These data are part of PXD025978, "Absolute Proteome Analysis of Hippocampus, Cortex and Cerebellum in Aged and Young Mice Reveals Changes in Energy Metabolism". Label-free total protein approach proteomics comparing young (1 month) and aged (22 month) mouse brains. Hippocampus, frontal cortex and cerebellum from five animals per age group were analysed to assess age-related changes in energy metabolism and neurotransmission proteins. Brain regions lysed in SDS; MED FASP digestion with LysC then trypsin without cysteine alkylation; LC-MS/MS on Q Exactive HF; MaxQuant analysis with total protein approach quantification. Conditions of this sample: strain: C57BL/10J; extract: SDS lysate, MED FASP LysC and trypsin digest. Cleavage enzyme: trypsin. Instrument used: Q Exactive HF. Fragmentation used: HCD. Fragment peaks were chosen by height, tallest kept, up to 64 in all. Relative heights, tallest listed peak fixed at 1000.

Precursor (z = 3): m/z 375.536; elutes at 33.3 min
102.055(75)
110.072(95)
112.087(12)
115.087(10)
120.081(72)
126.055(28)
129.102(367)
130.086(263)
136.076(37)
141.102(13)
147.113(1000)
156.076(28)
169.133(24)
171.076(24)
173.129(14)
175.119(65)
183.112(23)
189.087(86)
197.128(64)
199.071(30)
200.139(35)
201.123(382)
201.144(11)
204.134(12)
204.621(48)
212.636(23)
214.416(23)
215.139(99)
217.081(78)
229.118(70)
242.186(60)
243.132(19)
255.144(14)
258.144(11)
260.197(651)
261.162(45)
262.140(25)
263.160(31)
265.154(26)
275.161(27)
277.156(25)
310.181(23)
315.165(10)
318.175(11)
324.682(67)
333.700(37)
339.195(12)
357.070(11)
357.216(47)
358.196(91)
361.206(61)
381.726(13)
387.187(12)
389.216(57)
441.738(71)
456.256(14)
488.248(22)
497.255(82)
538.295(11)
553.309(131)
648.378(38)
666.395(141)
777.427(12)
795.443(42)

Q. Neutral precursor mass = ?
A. With 1.00728 as the proton mass, (m/z − 1.00728) × 3 = 1123.586 Da.

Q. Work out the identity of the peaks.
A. {"Imm-E": 102.055, "Imm-R-NH3": 112.087, "y1-H2O": 129.102, "y1-NH3": 130.086, "Imm-Y": 136.076, "y1": 147.113, "int LS-CO": 173.129, "int LS-H2O": 183.112, "int ES-CO": 189.087, "int ES-H2O": 199.071, "int LS": 201.123, "a2": 215.139, "int ES": 217.081, "b2": 243.132, "y4++": 277.156, "y2": 310.181, "y5++": 333.700, "y6-H2O++": 389.216, "y7++": 441.738, "y8-H2O++": 497.255, "y4": 553.309, "y5-H2O": 648.378, "y5": 666.395, "y6-H2O": 777.427, "y6": 795.443}

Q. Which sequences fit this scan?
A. LESELSRYK (99%)